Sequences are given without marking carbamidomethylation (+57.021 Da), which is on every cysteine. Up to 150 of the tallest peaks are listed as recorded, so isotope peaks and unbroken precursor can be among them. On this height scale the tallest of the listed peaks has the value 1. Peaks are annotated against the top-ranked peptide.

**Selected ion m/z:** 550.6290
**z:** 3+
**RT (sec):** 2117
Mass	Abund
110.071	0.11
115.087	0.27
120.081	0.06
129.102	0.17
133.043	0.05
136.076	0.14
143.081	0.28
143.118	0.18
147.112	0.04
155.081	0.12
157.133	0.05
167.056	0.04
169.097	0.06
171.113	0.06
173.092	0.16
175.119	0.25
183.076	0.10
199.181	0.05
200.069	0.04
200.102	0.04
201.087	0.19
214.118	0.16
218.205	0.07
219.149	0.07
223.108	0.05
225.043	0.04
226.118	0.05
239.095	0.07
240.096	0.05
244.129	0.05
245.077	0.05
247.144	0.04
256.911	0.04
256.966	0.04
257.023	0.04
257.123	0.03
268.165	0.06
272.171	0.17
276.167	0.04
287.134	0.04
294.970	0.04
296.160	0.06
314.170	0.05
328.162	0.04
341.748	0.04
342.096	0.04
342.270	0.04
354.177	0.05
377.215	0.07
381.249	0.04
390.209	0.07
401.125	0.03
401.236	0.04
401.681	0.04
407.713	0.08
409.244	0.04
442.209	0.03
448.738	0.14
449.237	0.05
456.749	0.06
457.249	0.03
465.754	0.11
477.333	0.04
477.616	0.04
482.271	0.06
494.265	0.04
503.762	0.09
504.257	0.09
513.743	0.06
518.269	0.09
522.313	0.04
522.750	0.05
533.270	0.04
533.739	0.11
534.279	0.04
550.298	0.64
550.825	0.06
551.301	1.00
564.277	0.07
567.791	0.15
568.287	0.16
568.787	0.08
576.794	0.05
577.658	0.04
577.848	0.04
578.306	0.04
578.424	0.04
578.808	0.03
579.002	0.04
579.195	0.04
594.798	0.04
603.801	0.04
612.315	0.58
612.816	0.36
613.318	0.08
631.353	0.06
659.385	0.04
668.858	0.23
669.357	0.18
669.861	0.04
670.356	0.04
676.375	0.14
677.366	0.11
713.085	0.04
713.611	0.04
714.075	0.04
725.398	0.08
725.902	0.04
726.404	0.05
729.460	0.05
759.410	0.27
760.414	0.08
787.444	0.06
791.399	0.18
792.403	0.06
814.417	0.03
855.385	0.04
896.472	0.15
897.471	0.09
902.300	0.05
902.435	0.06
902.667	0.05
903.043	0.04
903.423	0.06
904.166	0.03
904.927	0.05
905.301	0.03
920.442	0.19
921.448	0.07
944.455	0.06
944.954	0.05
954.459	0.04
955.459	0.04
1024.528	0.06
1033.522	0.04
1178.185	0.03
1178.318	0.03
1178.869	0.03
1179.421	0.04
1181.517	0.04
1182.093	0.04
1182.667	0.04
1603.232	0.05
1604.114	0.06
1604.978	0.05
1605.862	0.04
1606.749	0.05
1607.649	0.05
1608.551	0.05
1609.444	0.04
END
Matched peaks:
y1 175.119
y2 276.167
y3 390.209
y4 518.269
y5 631.353
y7 759.410
y8 896.472
y8(2+) 448.738
y9 1024.528
y10(2+) 576.794
y11(2+) 612.315
y12(2+) 668.858
y13(2+) 725.398
b2 201.087
b3 314.170
y9-H2O(2+) 503.762
y9-NH3(2+) 504.257
y10-H2O(2+) 567.791
y10-NH3(2+) 568.287
y11-NH3(2+) 603.801
b2-H2O 183.076
b3-H2O 296.160
b4-H2O 409.244
a2 173.092
int AQQ 328.162
imm. H 110.071
y8(2+) iso1 449.237
y10-NH3(2+) iso1 568.787
y11(2+) iso1 612.816
y11(2+) iso2 613.318
y12(2+) iso1 669.357
y12(2+) iso2 669.861
y13(2+) iso1 725.902
y13(2+) iso2 726.404
y7 iso1 760.414
y8 iso1 897.471
Putative IDs:
1) EALLAQQHGAIQNTR [0.99]
Matched intensity: 34%

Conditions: Biological source: Phaffia rhodozyma. Sample details: strain: CBS 6938; material: cells; time: 12 h culture; extract: K-ε-GG ubiquitin remnant peptide enrichment. Peptides were generated by digestion with trypsin. How were the spectra acquired? On Q Exactive HF-X, using HCD.